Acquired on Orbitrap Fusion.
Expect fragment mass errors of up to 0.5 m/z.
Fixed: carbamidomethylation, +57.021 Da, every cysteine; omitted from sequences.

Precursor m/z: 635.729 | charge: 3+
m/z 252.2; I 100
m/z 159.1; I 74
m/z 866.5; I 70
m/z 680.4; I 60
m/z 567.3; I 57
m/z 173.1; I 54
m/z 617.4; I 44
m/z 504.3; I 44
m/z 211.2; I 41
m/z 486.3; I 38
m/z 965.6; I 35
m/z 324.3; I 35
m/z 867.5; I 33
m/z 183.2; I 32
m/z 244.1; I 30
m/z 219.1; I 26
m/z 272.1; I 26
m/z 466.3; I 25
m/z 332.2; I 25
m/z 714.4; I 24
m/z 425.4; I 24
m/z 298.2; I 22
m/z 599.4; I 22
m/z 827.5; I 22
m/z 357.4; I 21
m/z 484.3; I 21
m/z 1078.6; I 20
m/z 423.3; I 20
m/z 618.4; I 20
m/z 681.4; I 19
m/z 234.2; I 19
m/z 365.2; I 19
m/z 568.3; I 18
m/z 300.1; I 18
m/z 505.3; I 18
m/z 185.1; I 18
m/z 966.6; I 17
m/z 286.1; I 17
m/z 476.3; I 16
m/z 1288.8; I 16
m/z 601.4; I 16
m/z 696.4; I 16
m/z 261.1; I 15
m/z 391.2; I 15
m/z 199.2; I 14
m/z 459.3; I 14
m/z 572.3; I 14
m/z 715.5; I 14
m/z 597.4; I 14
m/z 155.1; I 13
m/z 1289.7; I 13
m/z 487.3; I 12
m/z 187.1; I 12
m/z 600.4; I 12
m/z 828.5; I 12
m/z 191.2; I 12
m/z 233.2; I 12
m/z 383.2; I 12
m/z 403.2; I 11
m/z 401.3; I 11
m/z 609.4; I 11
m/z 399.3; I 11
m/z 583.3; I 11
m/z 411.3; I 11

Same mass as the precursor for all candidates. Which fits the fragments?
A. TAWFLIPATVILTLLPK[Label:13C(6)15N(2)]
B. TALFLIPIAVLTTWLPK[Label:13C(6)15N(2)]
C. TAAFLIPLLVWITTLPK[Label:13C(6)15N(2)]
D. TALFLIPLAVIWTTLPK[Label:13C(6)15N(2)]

Candidate C, TAAFLIPLLVWITTLPK[Label:13C(6)15N(2)]. Series b and y, matched ions: 7 for A, 10 for B, 19 for C and 13 for D.

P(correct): 99%
Fragment matches:
| m/z | ion |
|---|---|
| 252.2 | y2 |
| 159.1 | immonium W |
| 866.5 | y7 |
| 680.4 | y6 |
| 567.3 | y5 |
| 173.1 | b2 |
| 617.4 | b6 |
| 504.3 | b5 |
| 486.3 | b5-H2O |
| 965.6 | y8 |
| 867.5 | y7 M+1 |
| 183.2 | y3^2 |
| 244.1 | b3 |
| 466.3 | y4 |
| 714.4 | b7 |
| 599.4 | b6-H2O |
| 827.5 | b8 or b15^2 |
| 1078.6 | y9 |
| 618.4 | b6 M+1 |
| 681.4 | y6 M+1 |
| 365.2 | y3 |
| 568.3 | y5 M+1 |
| 505.3 | b5 M+1 |
| 966.6 | y8 M+1 |
| 476.3 | a5 |
| 1288.8 | y11 |
| 696.4 | b7-H2O |
| 391.2 | b4 |
| 715.5 | b7 M+1 |
| 155.1 | y1 |
| 1289.7 | y11 M+1 |
| 487.3 | b5-H2O M+1 |